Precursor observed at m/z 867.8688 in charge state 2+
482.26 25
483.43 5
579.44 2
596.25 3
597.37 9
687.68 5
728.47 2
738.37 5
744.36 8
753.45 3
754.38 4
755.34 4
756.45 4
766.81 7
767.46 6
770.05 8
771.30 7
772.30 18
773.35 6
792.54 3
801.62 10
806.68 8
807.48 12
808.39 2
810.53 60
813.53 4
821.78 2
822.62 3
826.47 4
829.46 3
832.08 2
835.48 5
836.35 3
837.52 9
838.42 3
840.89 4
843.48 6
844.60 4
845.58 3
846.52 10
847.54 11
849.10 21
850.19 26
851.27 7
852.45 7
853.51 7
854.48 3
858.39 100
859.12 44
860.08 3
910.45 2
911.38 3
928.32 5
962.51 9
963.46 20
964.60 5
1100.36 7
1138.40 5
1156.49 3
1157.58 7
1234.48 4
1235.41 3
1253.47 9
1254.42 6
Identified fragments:
- y3 +C[Carbamidomethyl]FR, 482.26
- y4 +N[Deamidated], 597.37
- y6 +PI, 807.48
- y8 +VG, 963.46
- y10 +GH, 1157.58
- y15 2+, 810.53
- b8, 772.30
- b10 +VG, 928.32
- b12 +PI, 1138.40
- b13 +N[Deamidated], 1253.47
- y7-H2O, 846.52
- y7-NH3, 847.54
- y15-H2O 2+, 801.62
- b8-H2O, 754.38
- b10-H2O, 910.45
- b10-NH3, 911.38
- a8, 744.36
- precursor-H2O 2+, 858.39
- y3 M+1, 483.43
- b8 M+1, 773.35
- y6 M+1, 808.39
- y8 M+1, 964.60
- b13 M+1, 1254.42
Assignment: N[Deamidated]SGTGC[Carbamidomethyl]GHVGPIN[Deamidated]C[Carbamidomethyl]FR - almost certain
Monoisotopic mass: 1733.7250 Da; Explained intensity: 56%; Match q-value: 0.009; Observed mass: 1733.723 Da; Order not fixed by the main ion series: S2-C6, G7-H8, V9-G10, P11-I12, C14-R16

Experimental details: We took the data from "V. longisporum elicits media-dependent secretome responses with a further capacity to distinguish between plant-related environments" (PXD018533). The sample was prepared from Verticillium longisporum. Experimental condition: strain: Vl43; material: culture supernatant (exoproteome); medium: simulated xylem medium; time: 4 days in test medium after 4 days pre-culture. Protein digestion was performed with trypsin. Acquisition details: instrument LTQ Orbitrap Velos, fragmentation CID. Expect fragment mass errors of up to 0.5 m/z.